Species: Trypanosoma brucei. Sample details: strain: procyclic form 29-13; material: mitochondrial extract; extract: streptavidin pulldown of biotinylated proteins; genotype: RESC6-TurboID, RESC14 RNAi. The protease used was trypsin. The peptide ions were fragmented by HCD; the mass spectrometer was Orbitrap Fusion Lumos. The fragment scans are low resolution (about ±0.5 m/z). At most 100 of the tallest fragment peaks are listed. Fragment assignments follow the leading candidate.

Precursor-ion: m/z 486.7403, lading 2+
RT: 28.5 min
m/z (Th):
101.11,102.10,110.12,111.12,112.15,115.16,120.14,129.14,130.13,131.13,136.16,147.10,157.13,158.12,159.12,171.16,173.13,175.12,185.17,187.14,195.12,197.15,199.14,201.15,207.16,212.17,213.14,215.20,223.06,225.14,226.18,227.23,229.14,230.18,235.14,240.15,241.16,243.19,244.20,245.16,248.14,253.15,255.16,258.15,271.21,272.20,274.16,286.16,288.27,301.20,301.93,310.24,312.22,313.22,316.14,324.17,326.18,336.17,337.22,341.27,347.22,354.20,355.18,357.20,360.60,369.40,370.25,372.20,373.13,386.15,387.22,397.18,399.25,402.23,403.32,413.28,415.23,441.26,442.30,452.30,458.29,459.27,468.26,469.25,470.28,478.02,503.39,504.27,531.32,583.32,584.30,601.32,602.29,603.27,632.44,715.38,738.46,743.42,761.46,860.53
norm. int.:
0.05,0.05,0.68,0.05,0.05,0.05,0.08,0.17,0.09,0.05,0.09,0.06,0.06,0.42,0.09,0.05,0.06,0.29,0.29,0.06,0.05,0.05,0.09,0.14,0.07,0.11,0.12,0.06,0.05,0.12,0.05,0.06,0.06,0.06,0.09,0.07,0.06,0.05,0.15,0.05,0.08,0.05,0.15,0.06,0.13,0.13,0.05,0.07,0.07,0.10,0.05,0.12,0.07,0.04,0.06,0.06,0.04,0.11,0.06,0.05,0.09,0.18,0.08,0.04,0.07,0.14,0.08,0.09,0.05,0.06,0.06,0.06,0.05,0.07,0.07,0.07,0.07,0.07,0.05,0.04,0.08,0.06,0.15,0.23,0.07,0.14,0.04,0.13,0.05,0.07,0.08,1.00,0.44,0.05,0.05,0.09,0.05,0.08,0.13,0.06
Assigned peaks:
  110.12 immonium H
  157.13 y1-H2O
  158.12 y1-NH3
  175.12 y1
  207.16 a2
  235.14 b2
  255.16 y2-NH3
  272.20 y2
  301.20 y5 2+
  354.20 b3-H2O
  372.20 b3
  386.15 y3-NH3
  469.25 b4
  470.28 b4 isotope
  478.02 precursor-H2O 2+
  504.27 y4
  583.32 y5-H2O
  584.30 y5-NH3
  601.32 y5
  602.29 y5 isotope
  738.46 y6
Best candidate: FSHPTMPR
Posterior probability: 99%
PTMs: none
Formula: C43H65N13O11S
Calculated monoisotopic mass: 971.4647 Da
Matched intensity: 43%
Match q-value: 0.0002
Species: Trypanosoma brucei
Measured neutral mass: 971.466 Da
Residues the ladder does not order: F1-S2, T5-M6